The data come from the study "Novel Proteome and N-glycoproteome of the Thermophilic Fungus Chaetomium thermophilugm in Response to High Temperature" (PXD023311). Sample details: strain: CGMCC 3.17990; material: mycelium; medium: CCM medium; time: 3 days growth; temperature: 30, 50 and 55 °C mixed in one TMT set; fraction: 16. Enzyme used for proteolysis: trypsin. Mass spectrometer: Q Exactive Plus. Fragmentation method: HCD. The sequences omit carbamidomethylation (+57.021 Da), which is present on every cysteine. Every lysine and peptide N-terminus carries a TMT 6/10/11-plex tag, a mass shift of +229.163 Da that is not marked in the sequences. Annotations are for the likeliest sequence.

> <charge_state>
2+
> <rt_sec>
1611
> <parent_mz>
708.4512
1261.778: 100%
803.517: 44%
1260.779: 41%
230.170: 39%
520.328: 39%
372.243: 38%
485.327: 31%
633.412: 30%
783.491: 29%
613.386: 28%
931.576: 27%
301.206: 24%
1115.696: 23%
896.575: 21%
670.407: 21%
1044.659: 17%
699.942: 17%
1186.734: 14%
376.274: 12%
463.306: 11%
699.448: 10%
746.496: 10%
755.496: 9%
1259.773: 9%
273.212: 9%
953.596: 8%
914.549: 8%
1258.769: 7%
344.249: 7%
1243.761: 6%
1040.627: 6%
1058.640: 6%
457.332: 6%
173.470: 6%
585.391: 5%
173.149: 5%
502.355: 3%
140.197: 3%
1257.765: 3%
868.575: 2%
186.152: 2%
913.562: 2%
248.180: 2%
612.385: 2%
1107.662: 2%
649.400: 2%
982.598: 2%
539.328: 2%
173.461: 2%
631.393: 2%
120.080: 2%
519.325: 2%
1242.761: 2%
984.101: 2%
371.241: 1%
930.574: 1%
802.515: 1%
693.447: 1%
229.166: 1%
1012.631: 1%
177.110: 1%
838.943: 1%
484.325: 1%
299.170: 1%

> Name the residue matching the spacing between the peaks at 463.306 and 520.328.
That is a gap of 57.022, so it matches glycine (G) (residue mass 57.021).

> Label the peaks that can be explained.
376.27 y1 +K; 463.31 y2 +S; 520.33 y3 +G; 633.41 y4 +L; 746.50 y5 +L; 803.52 y6 +G; 931.58 y7 +Q; 1044.66 y8 +L; 1115.70 y9 +A; 301.21 b1 +A; 372.24 b2 +A; 485.33 b3 +L; 613.39 b4 +Q; 670.41 b5 +G; 783.49 b6 +L; 896.58 b7 +L; 953.60 b8 +G; 1040.63 b9 +S; 913.56 y7-H2O; 914.55 y7-NH3; 273.21 a1; 344.25 a2; 457.33 a3; 585.39 a4; 755.50 a6; 868.58 a7; 1012.63 a9; 699.45 precursor-H2O(2+); 699.94 precursor-NH3(2+); 299.17 int LQG; 230.17 intact tag

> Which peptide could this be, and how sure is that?
AALQGLLGSK
Conf.: 0.99